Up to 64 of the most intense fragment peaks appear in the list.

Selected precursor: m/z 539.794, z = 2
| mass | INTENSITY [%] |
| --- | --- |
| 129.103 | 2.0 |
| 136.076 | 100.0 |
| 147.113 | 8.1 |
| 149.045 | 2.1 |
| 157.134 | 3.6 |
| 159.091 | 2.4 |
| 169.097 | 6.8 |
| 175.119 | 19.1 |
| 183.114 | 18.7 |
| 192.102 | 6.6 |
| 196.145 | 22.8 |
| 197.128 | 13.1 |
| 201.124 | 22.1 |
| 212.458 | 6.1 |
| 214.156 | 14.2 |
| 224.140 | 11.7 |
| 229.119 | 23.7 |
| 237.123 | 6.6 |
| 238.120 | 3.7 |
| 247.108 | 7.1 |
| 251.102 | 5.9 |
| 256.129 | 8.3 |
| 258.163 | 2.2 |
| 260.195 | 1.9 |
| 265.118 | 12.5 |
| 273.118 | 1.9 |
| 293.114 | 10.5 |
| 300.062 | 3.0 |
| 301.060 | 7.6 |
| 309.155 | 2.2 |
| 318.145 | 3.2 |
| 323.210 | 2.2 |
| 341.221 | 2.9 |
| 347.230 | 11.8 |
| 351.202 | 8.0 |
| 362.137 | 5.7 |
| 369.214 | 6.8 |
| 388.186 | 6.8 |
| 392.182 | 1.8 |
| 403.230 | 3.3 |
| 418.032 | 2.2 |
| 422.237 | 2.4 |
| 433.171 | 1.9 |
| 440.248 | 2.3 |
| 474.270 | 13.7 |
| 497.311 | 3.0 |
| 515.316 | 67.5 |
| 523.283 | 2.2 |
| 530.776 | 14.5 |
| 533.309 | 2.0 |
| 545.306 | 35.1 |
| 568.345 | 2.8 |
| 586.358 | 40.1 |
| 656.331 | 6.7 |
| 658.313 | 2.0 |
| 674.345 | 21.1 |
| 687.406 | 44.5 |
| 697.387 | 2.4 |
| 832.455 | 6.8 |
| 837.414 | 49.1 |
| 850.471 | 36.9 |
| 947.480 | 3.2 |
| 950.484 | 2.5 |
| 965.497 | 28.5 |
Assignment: LDYTAPASIK
Probability correct: 0.99
Modifications: none; Monoisotopic mass: 1077.5706 Da; Intensity explained: 57%; Bond coverage: 8 of 9; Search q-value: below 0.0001; From protein: Uncharacterized protein (BruAb1_0415, Q57EX2)
Ions assigned:
129.103	y1-H2O
136.076	immonium Y
147.113	y1
169.097	AP internal
201.124	a2
229.119	b2
237.123	YT-CO internal
238.120	PAS-H2O internal
247.108	YT-H2O internal
256.129	PAS internal
258.163	y5++
260.195	y2
265.118	YT internal
347.230	y3
369.214	PASI internal
392.182	b3
497.311	y5-H2O
515.316	y5
568.345	y6-H2O
586.358	y6
687.406	y7
832.455	y8-H2O
850.471	y8
947.480	y9-H2O
965.497	y9
Probable co-eluting peptide: QLYEAALDR/2 at m/z 539.78, with y1 175.119, y3 403.230, y4 474.270, y5 545.306, y6 674.345, y7 837.414

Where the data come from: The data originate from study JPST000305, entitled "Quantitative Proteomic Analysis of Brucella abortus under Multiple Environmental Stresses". The specimen is from Brucella abortus. The sample: strain: 104-M; material: cells. Proteins were proteolysed with trypsin. Recorded on Q Exactive.